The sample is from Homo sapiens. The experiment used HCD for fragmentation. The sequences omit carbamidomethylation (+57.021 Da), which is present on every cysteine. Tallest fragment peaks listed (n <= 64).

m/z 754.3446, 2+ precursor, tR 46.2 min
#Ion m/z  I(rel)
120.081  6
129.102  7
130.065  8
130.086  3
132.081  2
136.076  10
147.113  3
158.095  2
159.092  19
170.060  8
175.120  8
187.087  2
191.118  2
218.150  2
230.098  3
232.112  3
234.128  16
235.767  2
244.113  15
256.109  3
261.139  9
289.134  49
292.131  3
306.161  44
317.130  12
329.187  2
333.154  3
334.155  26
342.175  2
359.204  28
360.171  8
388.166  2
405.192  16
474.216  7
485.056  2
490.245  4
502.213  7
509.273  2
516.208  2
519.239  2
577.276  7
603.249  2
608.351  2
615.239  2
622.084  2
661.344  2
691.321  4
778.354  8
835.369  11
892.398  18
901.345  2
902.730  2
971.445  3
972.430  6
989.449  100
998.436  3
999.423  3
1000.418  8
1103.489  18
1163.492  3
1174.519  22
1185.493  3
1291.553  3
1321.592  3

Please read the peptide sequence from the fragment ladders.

Precursor m/z = 754.3446, charge = 2+, neutral mass = 1506.675 Da.

y series, C-terminal end first, starting from the mass of water plus a proton (19.018):
y1 175.120: +156.102 = R
y3 359.204: +184.084 = possibly P + S
y4 490.245: +131.041 = M
y5 577.276: +87.031 = S
y6 691.321: +114.045 = N
y7 778.354: +87.033 = S
y8 835.369: +57.015 = G
y9 892.398: +57.029 = G
y10 989.449: +97.051 = P
y11 1103.489: +114.040 = N
y12 1174.519: +71.030 = A
y13 1321.592: +147.073 = F
From the end of the y ladder to the whole peptide (MH+): 186.09 = W

b ladder, starting at 1.007 for a proton, read from the N-terminus:
b2 334.155: +333.148 = possibly F + W
b3 405.192: +71.037 = A
b4 519.239: +114.047 = N

The steps fix WFANPGGSNSM[gap 184.084]R, where a mass stands for residues that they leave open.

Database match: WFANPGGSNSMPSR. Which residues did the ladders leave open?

PS accounts for the 184.084 gap (calc. 184.085).
Calculated mass 1506.667 Da; observed 1506.675 Da.

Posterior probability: 99%
Identified fragments: F immonium at 120.081 | y1-NH3 at 158.095 | W immonium at 159.092 | y1 at 175.120 | a2 at 306.161 | int FAN at 333.154 | b2 at 334.155 | y3-NH3 at 342.175 | y3 at 359.204 | b3 at 405.192 | y4 at 490.245 | b4-NH3 at 502.213 | b4 at 519.239 | y5 at 577.276 | y6 at 691.321 | y7 at 778.354 | y8 at 835.369 | y9 at 892.398 | y10-H2O at 971.445 | y10-NH3 at 972.430 | y10 at 989.449 | b10-H2O at 1000.418 | y11 at 1103.489 | y12 at 1174.519 | y13 at 1321.592